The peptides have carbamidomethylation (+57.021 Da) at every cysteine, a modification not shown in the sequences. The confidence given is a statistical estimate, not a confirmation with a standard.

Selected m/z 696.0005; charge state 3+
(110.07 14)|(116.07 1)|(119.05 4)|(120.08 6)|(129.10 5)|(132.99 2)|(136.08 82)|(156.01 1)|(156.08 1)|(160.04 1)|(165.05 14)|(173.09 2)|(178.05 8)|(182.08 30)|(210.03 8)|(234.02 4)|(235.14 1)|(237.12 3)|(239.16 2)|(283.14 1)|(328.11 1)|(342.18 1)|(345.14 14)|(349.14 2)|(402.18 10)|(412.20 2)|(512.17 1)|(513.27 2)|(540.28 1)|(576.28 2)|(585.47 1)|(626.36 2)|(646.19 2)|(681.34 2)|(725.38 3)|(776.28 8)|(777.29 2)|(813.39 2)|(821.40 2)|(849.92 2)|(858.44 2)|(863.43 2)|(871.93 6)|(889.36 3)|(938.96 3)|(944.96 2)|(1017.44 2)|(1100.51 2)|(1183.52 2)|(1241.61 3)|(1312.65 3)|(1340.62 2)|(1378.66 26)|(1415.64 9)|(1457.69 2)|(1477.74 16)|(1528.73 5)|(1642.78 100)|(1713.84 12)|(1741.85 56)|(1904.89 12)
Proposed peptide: TYHGDSDLQLERINVYY
Reliability: confident
Chemical formula: C93H136N24O31; Theoretical neutral mass: 2084.9803 Da; Mass error: -0.3 ppm; Intensity explained: 69%; Bonds covered: 9 of 16; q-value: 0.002; Order taken from the database: T1-H3, G4-D7, L10-R12
Peak labels: [(110.07, "imm. H"), (136.08, "imm. Y"), (182.08, "y1"), (237.12, "a2"), (345.14, "y2"), (402.18, "b3"), (776.28, "b7"), (813.39, "b14-NH3++"), (889.36, "b8"), (1017.44, "b9"), (1415.64, "b12"), (1528.73, "b13"), (1642.78, "b14"), (1713.84, "a15"), (1741.85, "b15"), (1904.89, "b16")]

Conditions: organism=Homo sapiens. Recorded for this sample: material: blood plasma; extract: acetonitrile precipitation and HLB solid-phase extraction (peptides). No protease digestion was performed before the peptides were measured. The instrument used was Q Exactive.